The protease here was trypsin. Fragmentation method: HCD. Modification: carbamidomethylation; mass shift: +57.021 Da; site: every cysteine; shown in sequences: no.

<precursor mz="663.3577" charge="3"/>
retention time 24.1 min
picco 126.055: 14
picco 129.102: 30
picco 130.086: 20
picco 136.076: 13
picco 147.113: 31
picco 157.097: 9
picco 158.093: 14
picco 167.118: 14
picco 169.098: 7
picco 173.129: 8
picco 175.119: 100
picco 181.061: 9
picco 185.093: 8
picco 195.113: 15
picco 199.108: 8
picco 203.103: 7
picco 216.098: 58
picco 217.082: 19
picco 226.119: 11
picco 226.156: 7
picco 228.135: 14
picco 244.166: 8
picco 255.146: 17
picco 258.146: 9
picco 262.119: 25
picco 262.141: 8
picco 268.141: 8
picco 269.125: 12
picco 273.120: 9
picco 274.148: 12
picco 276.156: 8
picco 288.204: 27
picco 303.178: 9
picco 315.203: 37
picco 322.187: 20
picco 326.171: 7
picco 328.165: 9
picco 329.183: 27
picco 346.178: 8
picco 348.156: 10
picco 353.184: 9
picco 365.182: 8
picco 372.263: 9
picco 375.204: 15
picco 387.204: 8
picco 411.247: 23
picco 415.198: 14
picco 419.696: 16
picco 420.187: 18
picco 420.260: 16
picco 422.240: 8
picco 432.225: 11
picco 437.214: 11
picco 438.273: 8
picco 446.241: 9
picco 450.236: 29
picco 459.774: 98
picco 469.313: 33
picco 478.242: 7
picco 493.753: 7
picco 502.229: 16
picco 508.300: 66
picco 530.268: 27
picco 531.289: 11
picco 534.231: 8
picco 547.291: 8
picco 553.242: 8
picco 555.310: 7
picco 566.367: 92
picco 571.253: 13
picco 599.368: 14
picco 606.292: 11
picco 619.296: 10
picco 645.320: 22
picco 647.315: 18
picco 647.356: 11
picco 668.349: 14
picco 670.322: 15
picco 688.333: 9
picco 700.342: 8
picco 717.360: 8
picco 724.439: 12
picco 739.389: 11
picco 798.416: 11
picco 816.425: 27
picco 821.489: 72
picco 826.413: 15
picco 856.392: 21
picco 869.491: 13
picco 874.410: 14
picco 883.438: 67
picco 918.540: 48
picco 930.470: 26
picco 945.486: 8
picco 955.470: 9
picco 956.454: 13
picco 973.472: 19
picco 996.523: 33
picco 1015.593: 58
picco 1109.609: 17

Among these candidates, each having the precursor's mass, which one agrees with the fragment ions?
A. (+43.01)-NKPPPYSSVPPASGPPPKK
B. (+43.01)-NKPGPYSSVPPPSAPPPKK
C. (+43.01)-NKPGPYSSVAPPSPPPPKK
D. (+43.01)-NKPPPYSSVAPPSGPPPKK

Result: B, (+43.01)-NKPGPYSSVPPPSAPPPKK. For the b and y ions, the match counts are 4 for A, 14 for B, 9 for C and 4 for D.

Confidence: high
Matched peaks: 129.102 is y1-H2O+; 130.086 is y1-NH3+; 136.076 is imm(Y); 147.113 is y1+; 268.141 is b2-H2O+; 269.125 is b2-NH3+; 348.156 is internal PYS; 353.184 is internal PPSA; 372.263 is y3+; 411.247 is y8++; 415.198 is internal PGPY; 420.260 is internal PPPK; 450.236 is internal PPPSA; 459.774 is y9++; 469.313 is y4+; 502.229 is internal PGPYS; 508.300 is y10++; 547.291 is internal PPPSAP; 566.367 is y5+; 700.342 is b6+; 724.439 is y7+; 821.489 is y8+; 856.392 is b8-H2O+; 874.410 is b8+; 918.540 is y9+; 955.470 is b9-H2O+; 956.454 is b9-NH3+; 973.472 is b9+; 1015.593 is y10+